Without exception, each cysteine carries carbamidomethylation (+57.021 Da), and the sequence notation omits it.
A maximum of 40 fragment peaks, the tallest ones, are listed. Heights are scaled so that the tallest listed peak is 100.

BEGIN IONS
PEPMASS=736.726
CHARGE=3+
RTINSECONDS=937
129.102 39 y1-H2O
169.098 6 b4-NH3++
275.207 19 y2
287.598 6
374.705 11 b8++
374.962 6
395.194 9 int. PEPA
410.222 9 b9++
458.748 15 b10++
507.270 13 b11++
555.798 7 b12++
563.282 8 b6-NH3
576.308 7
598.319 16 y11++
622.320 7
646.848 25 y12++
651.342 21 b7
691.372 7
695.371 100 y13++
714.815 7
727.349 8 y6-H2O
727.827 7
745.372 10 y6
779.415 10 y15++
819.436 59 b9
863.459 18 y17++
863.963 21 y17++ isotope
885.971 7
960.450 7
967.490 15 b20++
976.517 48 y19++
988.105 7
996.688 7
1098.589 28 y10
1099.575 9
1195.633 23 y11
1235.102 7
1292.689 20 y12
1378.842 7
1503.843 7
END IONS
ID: GAKPEPAPAPPPPGAKPEEDKK
Match confidence: 90%
PTMs: none
Chemical formula: C99H158N26O31
Theoretical neutral mass: 2207.1586 Da
Explained intensity: 84%
Bond coverage: 10 of 21
Observed mass: 2207.156 Da

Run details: Recorded for this sample: run type: standard. MS/MS fragmentation: HCD. The peptides are synthetic standards.